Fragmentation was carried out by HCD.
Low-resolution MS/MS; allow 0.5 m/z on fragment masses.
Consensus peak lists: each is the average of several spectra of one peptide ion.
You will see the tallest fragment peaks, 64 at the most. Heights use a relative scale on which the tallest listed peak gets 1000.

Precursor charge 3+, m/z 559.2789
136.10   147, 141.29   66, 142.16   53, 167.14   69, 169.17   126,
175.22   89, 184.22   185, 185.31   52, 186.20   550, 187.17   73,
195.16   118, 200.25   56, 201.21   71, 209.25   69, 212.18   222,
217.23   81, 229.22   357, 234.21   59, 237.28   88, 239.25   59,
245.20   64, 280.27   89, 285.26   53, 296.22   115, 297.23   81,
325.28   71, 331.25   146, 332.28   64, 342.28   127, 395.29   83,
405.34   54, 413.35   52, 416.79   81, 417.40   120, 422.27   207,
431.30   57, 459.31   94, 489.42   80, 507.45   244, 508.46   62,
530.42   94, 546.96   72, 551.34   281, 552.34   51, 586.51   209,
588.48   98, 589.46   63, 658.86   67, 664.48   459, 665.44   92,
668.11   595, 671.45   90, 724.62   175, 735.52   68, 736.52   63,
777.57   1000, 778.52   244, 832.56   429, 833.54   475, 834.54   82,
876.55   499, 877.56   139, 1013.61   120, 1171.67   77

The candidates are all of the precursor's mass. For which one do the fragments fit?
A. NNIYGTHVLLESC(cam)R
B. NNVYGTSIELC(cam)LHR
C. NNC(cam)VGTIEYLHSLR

A - NNIYGTHVLLESC(cam)R.

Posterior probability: 0.99
Peaks accounted for:
Y immonium 136.10
y1 175.22
a2 201.21
b2-NH3 212.18
b2 229.22
b3-NH3 325.28
b3 342.28
y3-NH3 405.34
y3 422.27
y4 551.34
y4 M+1 552.34
y10++ 586.51
y5 664.48
y5 M+1 665.44
y11++ 668.11
b12++ 671.45
y12++ 724.62
y6 777.57
y6 M+1 778.52
y7 876.55
y7 M+1 877.56
y8 1013.61
y10 1171.67